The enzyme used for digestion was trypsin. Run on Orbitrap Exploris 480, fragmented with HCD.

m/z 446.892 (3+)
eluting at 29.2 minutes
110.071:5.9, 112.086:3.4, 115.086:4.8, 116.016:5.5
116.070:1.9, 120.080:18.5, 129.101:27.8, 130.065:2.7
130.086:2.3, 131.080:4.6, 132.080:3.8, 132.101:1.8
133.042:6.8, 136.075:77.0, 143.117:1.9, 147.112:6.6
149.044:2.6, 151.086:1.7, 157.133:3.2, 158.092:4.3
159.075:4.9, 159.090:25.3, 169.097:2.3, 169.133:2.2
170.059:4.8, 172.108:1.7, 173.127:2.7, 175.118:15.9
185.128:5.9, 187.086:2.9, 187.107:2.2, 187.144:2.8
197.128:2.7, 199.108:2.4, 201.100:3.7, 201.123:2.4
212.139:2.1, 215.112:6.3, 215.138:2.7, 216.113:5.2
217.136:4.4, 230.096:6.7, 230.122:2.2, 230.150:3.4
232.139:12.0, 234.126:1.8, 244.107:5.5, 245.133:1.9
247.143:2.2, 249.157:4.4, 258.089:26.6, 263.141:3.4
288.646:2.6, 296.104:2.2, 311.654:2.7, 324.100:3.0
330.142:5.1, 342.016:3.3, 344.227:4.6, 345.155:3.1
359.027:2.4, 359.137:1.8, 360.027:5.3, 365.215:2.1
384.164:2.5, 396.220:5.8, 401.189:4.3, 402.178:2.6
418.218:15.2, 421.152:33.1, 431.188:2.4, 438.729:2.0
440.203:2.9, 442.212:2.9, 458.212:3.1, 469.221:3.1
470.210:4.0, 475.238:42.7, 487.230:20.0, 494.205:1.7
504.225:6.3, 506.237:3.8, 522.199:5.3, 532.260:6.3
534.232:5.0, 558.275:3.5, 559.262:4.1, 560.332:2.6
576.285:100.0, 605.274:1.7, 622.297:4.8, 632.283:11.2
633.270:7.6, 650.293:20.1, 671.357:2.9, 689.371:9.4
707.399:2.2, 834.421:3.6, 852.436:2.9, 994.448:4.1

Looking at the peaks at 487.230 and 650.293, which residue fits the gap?
The two peaks differ by 163.063; this matches tyrosine (Y), residue mass 163.063.

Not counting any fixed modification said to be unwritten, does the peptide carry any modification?
Yes, it is modified: carbamidomethylation on C4.

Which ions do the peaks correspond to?
mz,ion
175.12,y(1) +R
232.14,y(2) +G
418.22,y(3) +W
475.24,y(4) +G
576.29,y(5) +T
288.65,y(5)^2+
689.37,y(6) +I
852.44,y(7) +Y
230.15,b(2) +KT
487.23,b(4) +PC[+57.0215]
650.29,b(5) +Y
158.09,y(1)-17
215.11,y(2)-17
401.19,y(3)-17
201.10,y(3)-17^2+
458.21,y(4)-17
558.28,y(5)-18
559.26,y(5)-17
671.36,y(6)-18
834.42,y(7)-18
994.45,y(8)-18
212.14,b(2)-18
469.22,b(4)-18
632.28,b(5)-18
633.27,b(5)-17
622.30,a(5)
131.08,internal-TG-28
159.08,internal-TG
187.14,internal-IT-28
197.13,internal-IT-18
199.11,internal-TP
215.14,internal-IT
216.11,internal-GW-28
230.10,internal-PC[+57.0215]-28
244.11,internal-GW
258.09,internal-PC[+57.0215]
296.10,internal-C[+57.0215]Y-28
324.10,internal-C[+57.0215]Y
345.16,internal-TGW
359.14,internal-TPC[+57.0215]
402.18,internal-TGWG
421.15,internal-PC[+57.0215]Y
522.20,internal-TPC[+57.0215]Y
534.23,internal-PC[+57.0215]YI
112.09,immonium R-17
133.04,immonium C(cam)
136.08,immonium Y
159.09,immonium W

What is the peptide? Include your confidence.
KTPC[+57.0215]YITGWGR
Estimated probability: 99%